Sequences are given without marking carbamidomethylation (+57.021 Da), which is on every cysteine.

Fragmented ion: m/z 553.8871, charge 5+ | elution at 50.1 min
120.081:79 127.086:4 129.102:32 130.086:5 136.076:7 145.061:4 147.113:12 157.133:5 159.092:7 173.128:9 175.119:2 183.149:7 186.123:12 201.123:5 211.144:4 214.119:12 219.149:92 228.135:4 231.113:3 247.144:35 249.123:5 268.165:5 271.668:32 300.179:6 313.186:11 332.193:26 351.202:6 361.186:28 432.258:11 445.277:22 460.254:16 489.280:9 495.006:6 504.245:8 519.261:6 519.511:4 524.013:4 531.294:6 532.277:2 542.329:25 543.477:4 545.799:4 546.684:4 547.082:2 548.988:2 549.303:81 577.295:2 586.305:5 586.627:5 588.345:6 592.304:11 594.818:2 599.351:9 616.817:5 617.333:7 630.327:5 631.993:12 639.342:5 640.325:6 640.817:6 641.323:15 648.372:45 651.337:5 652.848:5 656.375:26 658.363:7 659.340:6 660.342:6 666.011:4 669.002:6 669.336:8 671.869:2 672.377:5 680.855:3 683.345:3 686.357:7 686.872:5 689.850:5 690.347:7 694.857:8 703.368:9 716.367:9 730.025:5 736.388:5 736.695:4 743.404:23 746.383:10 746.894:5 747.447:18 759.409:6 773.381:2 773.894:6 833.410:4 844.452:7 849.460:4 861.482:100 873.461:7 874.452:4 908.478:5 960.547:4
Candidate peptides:
1. KVM[Oxidation]ELESKLNEAKEEFTSGGPLGQK [confident]
Modified residues: oxidation on M3
Molecular formula: C119H197N31O42S
Calculated monoisotopic mass: 2764.3953 Da
Precursor mass error: +1.4 ppm
Intensity explained: 33%
Backbone bonds with an ion: 15 of 24
Observed mass: 2764.399 Da
Peak labels: 147.113 (y1), 332.193 (y3), 445.277 (y4), 542.329 (y5), 271.668 (y5^2), 599.351 (y6), 300.179 (y6^2), 656.375 (y7), 743.404 (y8), 844.452 (y9), 504.245 (b4), 617.333 (b5), 833.410 (b7), 594.818 (b10^2), 659.340 (b11^2), 694.857 (b12^2), 592.304 (b15^3), 641.323 (b16^3), 129.102 (y1-18), 130.086 (y1-17), 639.342 (y7-17), 211.144 (b2-17), 586.305 (b10-17^2), 268.165 (int GPL), 120.081 (F immonium)

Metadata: The biological source of the sample is Homo sapiens. Proteins were cut into peptides with trypsin. MS2 fragmentation method: HCD.